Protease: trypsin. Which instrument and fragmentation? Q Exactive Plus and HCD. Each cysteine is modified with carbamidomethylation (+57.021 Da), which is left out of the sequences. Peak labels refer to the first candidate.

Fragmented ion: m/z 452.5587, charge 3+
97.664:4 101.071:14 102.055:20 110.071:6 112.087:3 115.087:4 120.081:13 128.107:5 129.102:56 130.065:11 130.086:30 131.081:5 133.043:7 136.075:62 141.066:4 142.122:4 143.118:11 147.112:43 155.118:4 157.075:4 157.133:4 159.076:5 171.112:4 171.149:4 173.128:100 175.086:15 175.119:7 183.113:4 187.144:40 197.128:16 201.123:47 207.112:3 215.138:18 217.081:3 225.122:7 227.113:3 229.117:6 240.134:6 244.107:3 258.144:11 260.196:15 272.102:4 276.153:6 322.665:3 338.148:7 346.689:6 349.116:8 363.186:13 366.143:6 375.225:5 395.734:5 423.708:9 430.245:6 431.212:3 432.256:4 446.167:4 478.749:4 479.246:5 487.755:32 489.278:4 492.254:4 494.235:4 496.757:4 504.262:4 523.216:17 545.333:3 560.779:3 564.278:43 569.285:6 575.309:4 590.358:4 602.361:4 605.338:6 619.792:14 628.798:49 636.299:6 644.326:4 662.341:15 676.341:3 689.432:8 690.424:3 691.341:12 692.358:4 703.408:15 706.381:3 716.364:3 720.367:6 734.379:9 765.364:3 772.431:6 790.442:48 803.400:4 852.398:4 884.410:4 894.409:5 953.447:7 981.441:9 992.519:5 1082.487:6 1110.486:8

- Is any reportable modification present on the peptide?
  Modifications to report: none.

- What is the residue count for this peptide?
  It contains 11 residues.

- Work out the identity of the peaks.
  147.112 is y1 +K; 276.153 is y2 +E; 363.186 is y3 +S; 523.216 is y4 +C; 636.299 is y5 +I; 884.410 is y7 +TF; 564.278 is y9++ +SR; 628.798 is y10++ +E; 229.117 is b2 +VE; 720.367 is b6; 129.102 is y1-H2O; 130.086 is y1-NH3; 258.144 is y2-H2O; 765.364 is y6-H2O; 619.792 is y10-H2O++; 201.123 is a2; 492.254 is SRTF internal; 102.055 is immonium E; 112.087 is immonium R-NH3; 120.081 is immonium F; 133.043 is immonium C(cam)

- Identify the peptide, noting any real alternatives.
  VESRTFICSEK
Confidence: secure, 99%
Lower-ranked matches: n/a

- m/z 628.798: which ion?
  Peak at m/z 628.798, assigned y10++: the last 10 residues (ESRTFICSEK), charge 2+.

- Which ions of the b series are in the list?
  b2 and b6.

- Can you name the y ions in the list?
  y1, y2, y3, y4, y5, y7, y9 and y10.